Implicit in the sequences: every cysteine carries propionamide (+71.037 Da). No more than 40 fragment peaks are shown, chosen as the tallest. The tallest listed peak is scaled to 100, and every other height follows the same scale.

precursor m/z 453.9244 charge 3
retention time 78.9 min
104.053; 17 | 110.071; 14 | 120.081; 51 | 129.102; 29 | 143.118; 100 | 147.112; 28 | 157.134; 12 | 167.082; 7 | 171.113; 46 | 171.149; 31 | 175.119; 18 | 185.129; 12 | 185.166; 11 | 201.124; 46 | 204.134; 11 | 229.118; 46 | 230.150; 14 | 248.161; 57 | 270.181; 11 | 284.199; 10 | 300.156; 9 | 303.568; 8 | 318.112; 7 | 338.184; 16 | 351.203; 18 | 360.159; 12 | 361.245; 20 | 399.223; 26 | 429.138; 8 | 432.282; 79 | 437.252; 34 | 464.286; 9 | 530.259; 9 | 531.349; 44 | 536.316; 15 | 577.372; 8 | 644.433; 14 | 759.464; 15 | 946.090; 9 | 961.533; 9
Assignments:
147.11	y1 +K
248.16	y2 +T
361.25	y3 +I
432.28	y4 +A
531.35	y5 +V
644.43	y6 +L
759.46	y7 +D
961.53	y9 +MA
171.11	b2 +GI
270.18	b3 +V
399.22	b4 +E
530.26	b5 +M
129.10	y1-18
230.15	y2-18
143.12	a2
157.13	internal AI-28
185.13	internal AI
201.12	internal VE-28
229.12	internal VE
284.20	internal LVA
300.16	internal ADL
318.11	internal MAD
360.16	internal VEM
104.05	imm(M)
Best candidate: GIVEMADLVAITK, 99%
Chemical formula: C60H106N14O19S | Calculated monoisotopic mass: 1358.7479 Da | Protein match: MMAA protein (MMAA, A6QQI8) | Protein's organism: Bos taurus | Observed mass: 1358.751 Da | Residues whose order the peaks leave open: G1-I2

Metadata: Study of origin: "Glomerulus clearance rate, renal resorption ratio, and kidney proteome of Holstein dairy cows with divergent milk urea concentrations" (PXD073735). Source species: Bos taurus. Proteins were proteolysed with trypsin. MS used: Q Exactive HF.